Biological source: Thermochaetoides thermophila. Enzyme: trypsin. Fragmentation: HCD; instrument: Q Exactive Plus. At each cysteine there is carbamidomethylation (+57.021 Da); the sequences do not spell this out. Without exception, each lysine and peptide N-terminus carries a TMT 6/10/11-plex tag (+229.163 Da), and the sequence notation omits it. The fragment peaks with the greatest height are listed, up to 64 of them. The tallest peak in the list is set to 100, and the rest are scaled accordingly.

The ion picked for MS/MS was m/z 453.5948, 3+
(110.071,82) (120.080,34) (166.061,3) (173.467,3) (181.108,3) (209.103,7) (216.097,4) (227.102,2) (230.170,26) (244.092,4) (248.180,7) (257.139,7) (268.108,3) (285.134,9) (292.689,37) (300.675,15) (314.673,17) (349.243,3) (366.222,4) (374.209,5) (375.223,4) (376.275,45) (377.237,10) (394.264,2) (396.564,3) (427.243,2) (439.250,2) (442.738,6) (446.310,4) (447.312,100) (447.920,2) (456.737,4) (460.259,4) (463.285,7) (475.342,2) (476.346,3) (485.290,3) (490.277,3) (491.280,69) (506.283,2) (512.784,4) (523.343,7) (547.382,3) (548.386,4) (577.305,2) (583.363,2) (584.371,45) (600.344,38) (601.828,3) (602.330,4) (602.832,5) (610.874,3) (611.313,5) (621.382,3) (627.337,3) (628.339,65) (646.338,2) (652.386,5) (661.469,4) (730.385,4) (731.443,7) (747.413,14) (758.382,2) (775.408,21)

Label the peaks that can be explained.
ion	m/z
y1	376.275
y2	447.312
y3	584.371
y3²⁺	292.689
y4	731.443
y4²⁺	366.222
b1	377.237
b2	491.280
b3	628.339
b3²⁺	314.673
b4	775.408
b5²⁺	456.737
b3-NH3	611.313
b4-NH3	758.382
a1	349.243
a2	463.285
a3	600.344
a4	747.413
precursor-NH3³⁺	447.920
HA-CO internal	181.108
HA internal	209.103
HF-CO internal	257.139
HF internal	285.134
imm(H)	110.071
imm(F)	120.080
intact tag	230.170

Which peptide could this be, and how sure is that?
FNHFHAK (0.99)

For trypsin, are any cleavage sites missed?
Zero missed sites.

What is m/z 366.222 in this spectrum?
You are looking at y4²⁺ at m/z 366.222, which corresponds to the last 4 residues (FHAK), charge 2+.

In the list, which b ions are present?
b1, b2, b3, b4 and b5.